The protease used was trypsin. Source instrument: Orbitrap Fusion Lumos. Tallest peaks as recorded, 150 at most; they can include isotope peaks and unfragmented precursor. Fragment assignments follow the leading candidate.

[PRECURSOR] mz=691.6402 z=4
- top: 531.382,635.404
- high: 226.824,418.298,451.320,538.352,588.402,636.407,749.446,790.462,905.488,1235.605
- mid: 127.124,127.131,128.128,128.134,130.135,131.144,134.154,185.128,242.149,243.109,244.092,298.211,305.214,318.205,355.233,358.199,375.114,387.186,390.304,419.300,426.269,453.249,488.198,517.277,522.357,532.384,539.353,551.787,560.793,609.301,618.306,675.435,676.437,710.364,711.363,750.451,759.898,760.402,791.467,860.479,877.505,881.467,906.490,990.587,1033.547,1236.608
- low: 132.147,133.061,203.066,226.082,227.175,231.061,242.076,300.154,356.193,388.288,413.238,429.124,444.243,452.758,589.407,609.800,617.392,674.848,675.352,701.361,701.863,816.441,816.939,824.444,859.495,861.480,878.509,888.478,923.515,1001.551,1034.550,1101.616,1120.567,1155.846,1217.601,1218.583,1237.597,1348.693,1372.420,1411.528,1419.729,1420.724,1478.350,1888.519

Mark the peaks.
y1 +K(+304.21)	451.320
y2 +S	538.352
y3 +P	635.404
y3²⁺	318.205
y4 +N	749.446
y5 +Q	877.505
y6 +I	990.587
b1 +(+304.21)-L	418.298
b2 +I	531.382
b3 +G	588.402
b4 +S	675.435
b5 +D	790.462
b6 +D	905.488
b7 +Q	1033.547
b9 +SD	1235.605
b10 +I	1348.693
b11 +A	1419.729
y3-H2O	617.392
y5-H2O	859.495
y5-NH3	860.479
y7-NH3	1101.616
b9-H2O	1217.601
b9-NH3	1218.583
a1	390.304
internal-IA	185.128
internal-SD	203.066
internal-LL	227.175
internal-DD	231.061
internal-LQ	242.149
internal-QN	243.109
internal-DQ	244.092
internal-IAL	298.211
internal-DIA	300.154
internal-LLQ	355.233
internal-IQN	356.193
internal-GSDD	375.114
internal-SDIA	387.186
internal-DIAL	413.238
internal-ALLQ	426.269
intact tag	305.214
reporter ion	127.124
reporter ion	127.131
reporter ion	128.128
reporter ion	128.134
reporter ion	130.135
reporter ion	131.144
reporter ion	132.147
reporter ion	134.154
b1 iso1	419.300
b2 iso1	532.384
y2 iso1	539.353
b3 iso1	589.407
y3 iso1	636.407
b4 iso1	676.437
y4 iso1	750.451
b5 iso1	791.467
y5-NH3 iso1	861.480
y5 iso1	878.509
b6 iso1	906.490
b7 iso1	1034.550
b9 iso1	1236.608
b11 iso1	1420.724

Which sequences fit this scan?
(+304.21)-LIGSDDQSDIALLQIQNPSK(+304.21)
Posterior probability: 99%

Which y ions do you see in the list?
y1, y2, y3, y4, y5 and y6.

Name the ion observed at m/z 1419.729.
mz=1419.729; ion=b11; description=the first 11 residues (LIGSDDQSDIA), charge 1+

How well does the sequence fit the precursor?
Against the calculated m/z of 691.6401, the error is +0.2 ppm.